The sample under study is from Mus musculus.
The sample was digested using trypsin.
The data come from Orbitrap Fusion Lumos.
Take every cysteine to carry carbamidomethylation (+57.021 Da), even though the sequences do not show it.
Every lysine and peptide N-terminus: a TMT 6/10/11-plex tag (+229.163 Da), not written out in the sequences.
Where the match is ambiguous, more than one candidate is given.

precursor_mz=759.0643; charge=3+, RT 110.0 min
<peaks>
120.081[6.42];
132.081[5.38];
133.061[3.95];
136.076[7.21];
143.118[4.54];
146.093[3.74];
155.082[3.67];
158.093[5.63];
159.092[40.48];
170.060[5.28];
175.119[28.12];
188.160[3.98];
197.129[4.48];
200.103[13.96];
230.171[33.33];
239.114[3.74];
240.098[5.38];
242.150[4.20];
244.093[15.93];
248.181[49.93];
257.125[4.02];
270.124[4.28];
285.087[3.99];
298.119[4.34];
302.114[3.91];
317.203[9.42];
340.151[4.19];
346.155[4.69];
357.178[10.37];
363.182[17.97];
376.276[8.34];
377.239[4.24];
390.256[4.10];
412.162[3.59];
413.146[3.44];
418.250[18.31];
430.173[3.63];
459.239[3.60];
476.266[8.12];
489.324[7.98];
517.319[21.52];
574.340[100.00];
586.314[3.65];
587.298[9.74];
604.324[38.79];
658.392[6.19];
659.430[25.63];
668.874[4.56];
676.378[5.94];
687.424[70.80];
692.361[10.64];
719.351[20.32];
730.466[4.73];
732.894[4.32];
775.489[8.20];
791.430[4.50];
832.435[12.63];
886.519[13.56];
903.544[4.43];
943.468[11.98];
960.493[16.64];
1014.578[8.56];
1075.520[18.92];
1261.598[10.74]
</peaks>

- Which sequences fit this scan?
  - STVGLAQQWDQLDQLGMR (prob. 99%)

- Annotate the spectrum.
  175.119,y1
363.182,y3
476.266,y4
604.324,y5
719.351,y6
832.435,y7
960.493,y8
1075.520,y9
1261.598,y10
317.203,b1
418.250,b2
517.319,b3
574.340,b4
687.424,b5
886.519,b7
1014.578,b8
158.093,y1-NH3
346.155,y3-NH3
459.239,y4-NH3
587.298,y5-NH3
943.468,y8-NH3
390.256,a2
489.324,a3
659.430,a5
200.103,internal AQ
242.150,internal QL
244.093,internal DQ
257.125,internal QQ
302.114,internal WD
357.178,internal DQL
430.173,internal QWD
159.092,imm(W)
230.171,whole tag

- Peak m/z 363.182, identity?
  Ion y3 is the peak at m/z 363.182: the last 3 residues (GMR), charge 1+.

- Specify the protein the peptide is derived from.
  Spectrin alpha chain, non-erythrocytic 1 (Sptan1, P16546), residues 2286 to 2303.

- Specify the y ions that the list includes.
  y1, y3, y4, y5, y6, y7, y8, y9 and y10.

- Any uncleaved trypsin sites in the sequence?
  No missed cleavages.